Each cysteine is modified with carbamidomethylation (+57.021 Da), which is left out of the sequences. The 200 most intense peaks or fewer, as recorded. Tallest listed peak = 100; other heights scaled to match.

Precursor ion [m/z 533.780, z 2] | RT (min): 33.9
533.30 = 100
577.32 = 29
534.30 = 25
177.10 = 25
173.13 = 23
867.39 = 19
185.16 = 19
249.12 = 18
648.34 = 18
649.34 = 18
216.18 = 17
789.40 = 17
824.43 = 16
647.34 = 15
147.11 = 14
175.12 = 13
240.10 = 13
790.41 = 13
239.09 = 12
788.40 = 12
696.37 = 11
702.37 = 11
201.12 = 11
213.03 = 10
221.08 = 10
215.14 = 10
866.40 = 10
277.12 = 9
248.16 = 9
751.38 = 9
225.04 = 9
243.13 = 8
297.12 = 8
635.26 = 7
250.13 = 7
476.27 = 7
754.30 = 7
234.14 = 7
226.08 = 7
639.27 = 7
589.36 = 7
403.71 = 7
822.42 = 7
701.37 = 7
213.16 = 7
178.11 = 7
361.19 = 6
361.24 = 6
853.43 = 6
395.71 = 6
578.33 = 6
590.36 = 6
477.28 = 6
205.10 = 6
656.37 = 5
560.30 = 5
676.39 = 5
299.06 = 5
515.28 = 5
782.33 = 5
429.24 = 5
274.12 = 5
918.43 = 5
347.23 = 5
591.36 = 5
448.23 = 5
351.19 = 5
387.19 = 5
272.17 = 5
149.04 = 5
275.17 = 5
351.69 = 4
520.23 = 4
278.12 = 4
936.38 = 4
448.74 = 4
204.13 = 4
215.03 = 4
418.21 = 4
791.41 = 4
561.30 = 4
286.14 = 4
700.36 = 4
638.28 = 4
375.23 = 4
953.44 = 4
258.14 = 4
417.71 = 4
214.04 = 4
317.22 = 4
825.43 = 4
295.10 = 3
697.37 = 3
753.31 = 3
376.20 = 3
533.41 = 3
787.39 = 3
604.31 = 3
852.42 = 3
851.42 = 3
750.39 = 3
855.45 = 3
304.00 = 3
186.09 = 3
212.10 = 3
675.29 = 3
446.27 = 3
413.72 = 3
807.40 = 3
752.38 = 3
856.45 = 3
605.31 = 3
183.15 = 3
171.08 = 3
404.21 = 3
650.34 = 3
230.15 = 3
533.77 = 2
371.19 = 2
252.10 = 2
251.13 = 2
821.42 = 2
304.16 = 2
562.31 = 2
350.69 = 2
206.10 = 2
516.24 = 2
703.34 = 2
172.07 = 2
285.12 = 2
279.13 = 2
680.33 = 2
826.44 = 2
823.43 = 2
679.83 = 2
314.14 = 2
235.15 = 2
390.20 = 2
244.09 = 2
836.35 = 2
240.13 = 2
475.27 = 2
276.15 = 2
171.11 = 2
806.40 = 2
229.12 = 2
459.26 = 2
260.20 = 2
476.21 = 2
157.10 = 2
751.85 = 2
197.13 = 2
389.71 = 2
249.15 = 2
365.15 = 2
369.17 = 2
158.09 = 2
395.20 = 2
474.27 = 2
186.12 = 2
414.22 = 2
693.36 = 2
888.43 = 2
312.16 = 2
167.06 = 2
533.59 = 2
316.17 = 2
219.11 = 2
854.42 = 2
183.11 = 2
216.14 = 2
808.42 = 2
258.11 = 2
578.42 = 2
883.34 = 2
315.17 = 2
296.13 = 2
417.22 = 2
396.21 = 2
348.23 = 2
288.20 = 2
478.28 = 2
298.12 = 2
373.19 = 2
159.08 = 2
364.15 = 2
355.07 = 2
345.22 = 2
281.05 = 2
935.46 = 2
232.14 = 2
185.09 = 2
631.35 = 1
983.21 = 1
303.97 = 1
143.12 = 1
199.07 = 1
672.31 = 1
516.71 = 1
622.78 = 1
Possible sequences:
* LEQYSASIR (probable, 90%)
Modifications: none
Backbone bonds with an ion: 6 of 8
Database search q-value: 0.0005
Observed mass: 1065.545 Da
Order not shown by the fragments: L1-E2, Y4-S5
Assigned peaks:
175.12 → y1
288.20 → y2
375.23 → y3
446.27 → y4
696.37 → y6
824.43 → y7
243.13 → b2
371.19 → b3
158.09 → y1-17
429.24 → y4-17
807.40 → y7-17
403.71 → y7-18^2
935.46 → y8-18
516.24 → b4-18
675.29 → b6-17
215.14 → a2
404.21 → y7-18^2 M+1
697.37 → y6 M+1
825.43 → y7 M+1

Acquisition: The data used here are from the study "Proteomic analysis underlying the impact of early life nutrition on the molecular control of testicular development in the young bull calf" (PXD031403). Sample species: Bos taurus. Sample conditions: material: testes parenchyma. Proteins were subjected to digestion with trypsin. The measurements used Q Exactive as the mass spectrometer and HCD for fragmentation.